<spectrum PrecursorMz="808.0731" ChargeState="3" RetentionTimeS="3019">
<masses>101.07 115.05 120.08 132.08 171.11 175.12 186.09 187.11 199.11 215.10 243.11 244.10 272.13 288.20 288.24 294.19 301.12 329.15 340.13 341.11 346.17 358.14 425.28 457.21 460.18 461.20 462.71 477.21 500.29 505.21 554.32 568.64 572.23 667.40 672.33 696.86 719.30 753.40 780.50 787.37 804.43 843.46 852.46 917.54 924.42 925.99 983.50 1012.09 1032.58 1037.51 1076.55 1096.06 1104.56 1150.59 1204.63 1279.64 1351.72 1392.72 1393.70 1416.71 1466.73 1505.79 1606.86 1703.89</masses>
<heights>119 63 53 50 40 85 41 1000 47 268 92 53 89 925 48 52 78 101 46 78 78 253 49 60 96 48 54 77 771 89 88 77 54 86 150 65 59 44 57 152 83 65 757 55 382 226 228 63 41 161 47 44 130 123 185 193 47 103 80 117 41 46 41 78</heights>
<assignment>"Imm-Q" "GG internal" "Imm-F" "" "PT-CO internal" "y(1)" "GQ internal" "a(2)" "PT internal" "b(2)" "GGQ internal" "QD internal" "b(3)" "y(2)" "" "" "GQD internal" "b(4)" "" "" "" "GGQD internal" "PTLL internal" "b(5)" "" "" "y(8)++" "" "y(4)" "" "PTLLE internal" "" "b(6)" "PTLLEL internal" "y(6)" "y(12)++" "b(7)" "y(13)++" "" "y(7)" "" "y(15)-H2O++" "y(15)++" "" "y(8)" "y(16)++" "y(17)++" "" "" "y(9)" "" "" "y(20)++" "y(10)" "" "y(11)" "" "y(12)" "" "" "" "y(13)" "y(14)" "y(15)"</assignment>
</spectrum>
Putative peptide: DVGGQDFPTLLELLHDGDPDIR (0.99)
Elemental formula: C106H164N28O37; Precursor error: +6.7 ppm; Cleavages seen: 18 of 21; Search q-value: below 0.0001; Stretches of unproven order: D1-V2, G17-D18, P19-D20

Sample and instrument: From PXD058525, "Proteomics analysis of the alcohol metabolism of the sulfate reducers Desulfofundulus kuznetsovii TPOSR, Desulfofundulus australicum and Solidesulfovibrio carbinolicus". Experimental condition: material: cells; genotype: wild type; treatment: electron donor: methanol; dose: 20 mM; medium: sulfate basal medium with cobalt and vitamin B12; time: mid-exponential phase. Digestion enzyme: trypsin. The peptide ions were fragmented by HCD; the mass spectrometer was Orbitrap Exploris 480.